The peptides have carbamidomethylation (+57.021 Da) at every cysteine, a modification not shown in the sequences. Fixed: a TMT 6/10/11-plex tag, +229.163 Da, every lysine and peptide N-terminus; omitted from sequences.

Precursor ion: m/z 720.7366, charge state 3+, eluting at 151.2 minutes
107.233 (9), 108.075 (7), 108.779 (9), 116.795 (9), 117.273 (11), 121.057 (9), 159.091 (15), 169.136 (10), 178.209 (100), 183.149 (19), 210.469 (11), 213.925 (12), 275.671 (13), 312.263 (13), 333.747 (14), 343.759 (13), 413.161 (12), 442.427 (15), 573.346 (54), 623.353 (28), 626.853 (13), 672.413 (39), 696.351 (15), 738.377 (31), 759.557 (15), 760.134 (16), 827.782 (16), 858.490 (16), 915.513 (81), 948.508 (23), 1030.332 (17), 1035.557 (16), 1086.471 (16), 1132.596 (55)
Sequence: ITEVWGIPSPIDTVFTR 99%
Modified residues: only the fixed ones
Theoretical neutral mass: 2159.1829 Da
Share of listed intensity explained: 48%
Observed mass: 2159.188 Da
Order not shown by the fragments: I1-E3, P10-I11, T13-R17
Explained peaks:
immonium W 159.091
b3 573.346
y5 623.353
b4 672.413
y6 738.377
b5 858.490
b6 915.513
y8 948.508
y9 1035.557
y10 1132.596

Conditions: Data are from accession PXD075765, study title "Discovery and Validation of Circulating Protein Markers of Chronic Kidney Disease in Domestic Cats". Material from Felis catus was analysed. The study sought serum protein biomarkers for early detection of chronic kidney disease in domestic cats. Serum from cats with chronic kidney disease and healthy control cats was profiled by shotgun proteomics in two independent cohorts. Automated serum protein digestion on a liquid handler; nano RP-LC (C18, 50 cm, 180 min) on Orbitrap Fusion Lumos, positive DDA with HCD; cohort 2 used Vanquish Neo and FAIMS Pro (CV -45/-60/-75 V). The protein sample was treated with trypsin for digestion. Acquisition instrument: Orbitrap Fusion Lumos.